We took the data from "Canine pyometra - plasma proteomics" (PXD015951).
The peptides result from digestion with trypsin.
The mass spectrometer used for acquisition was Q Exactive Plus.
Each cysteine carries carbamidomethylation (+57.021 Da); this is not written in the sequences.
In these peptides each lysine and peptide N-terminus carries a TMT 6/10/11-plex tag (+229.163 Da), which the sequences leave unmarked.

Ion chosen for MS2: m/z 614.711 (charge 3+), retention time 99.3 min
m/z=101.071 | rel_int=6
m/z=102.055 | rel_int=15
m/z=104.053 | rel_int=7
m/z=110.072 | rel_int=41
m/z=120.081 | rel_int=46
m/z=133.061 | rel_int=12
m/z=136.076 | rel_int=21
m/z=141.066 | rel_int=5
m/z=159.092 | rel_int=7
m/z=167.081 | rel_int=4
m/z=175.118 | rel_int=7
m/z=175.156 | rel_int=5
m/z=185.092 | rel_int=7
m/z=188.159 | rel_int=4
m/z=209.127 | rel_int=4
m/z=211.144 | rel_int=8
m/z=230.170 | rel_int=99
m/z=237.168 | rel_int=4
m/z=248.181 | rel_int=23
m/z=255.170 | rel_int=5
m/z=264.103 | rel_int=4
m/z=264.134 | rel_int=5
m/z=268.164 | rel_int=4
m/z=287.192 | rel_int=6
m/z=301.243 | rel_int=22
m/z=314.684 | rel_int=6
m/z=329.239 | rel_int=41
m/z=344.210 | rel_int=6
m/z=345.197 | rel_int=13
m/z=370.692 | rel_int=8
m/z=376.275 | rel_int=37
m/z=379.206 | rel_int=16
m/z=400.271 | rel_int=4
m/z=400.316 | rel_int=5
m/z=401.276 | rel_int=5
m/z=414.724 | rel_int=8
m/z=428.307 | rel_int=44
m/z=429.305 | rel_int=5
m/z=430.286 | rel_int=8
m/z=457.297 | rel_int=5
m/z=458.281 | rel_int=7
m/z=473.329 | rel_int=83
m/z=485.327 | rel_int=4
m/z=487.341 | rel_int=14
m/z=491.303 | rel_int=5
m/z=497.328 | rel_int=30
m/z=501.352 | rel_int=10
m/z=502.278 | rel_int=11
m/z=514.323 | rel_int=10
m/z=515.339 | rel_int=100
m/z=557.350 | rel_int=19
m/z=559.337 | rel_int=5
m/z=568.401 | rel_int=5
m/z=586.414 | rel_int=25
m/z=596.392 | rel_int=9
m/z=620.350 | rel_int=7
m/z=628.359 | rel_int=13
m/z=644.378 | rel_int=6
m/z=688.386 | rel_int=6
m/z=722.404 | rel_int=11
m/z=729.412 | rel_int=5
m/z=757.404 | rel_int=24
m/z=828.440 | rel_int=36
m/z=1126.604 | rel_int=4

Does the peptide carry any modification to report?
None to report.

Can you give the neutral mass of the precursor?
1841.111 Da = 3 × (m/z − 1.00728).

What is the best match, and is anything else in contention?
1. GLNNEALTTLLPK (high)

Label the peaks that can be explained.
230.17 = tag ion; 473.33 = y2; 376.28 = y1; 828.44 = b6; 586.41 = y3; 757.40 = b5; 102.06 = imm(E); 628.36 = b4; 514.32 = b3; 287.19 = b1; 568.40 = y3-H2O; 729.41 = a5; 237.17 = y2++; 1126.60 = b9-NH3; 400.27 = b2

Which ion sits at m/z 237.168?
m/z 237.168 is y2++: the last 2 residues (PK), charge 2+.

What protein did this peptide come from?
Apolipoprotein B (APOB, A0A8I3S4D1), residues 352 to 364 (other genes whose proteins hold it: 1).

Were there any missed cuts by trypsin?
No missed cleavages.